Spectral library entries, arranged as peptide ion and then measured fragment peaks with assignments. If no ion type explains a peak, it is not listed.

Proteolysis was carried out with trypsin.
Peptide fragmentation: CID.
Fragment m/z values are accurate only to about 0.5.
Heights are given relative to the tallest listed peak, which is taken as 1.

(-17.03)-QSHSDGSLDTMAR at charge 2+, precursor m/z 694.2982
(336.04 0.07) (b3); (478.20 0.29) (y4); (479.37 0.07) (y4 isotope);
(538.16 0.31) (b5); (593.17 0.20) (y5); (594.22 0.06) (y5 isotope);
(595.27 0.13) (b6 or y11++); (682.15 0.15) (b7); (685.43 1.00) (precursor-H2O++);
(777.32 0.08) (b8-H2O); (850.42 0.39) (y8); (851.30 0.08) (y8 isotope);
(910.27 0.16) (b9); (965.41 0.29) (y9); (966.42 0.17) (y9 isotope);
(1052.48 0.33) (y10)
P(correct): 99%

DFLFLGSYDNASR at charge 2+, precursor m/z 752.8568
(523.20 0.22) (b4); (621.98 0.36) (y11++); (636.34 0.40) (b5);
(725.30 0.33) (y6); (812.31 0.23) (y7); (869.38 1.00) (y8);
(870.40 0.64) (y8 isotope); (982.36 0.38) (y9); (1129.55 0.28) (y10)
P(correct): 99%

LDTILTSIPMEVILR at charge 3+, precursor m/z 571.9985
(288.14 0.03) (y2); (401.26 0.07) (y3); (420.22 0.16) (b8-H2O++ or y7-H2O++);
(429.39 1.00) (y7++ or b8++); (485.84 0.10) (y8++); (500.32 0.04) (y4);
(529.25 0.16) (y9++); (556.21 0.09) (b5); (629.41 0.05) (y5);
(636.41 0.07) (y11++); (639.40 0.04) (b6-H2O); (657.37 0.15) (b6);
(658.41 0.04) (b6 isotope); (744.38 0.08) (b7); (760.39 0.03) (y6);
(770.81 0.08) (b14++); (839.40 0.10) (b8-H2O or y7-H2O); (857.53 0.56) (b8 or y7)
P(correct): 99%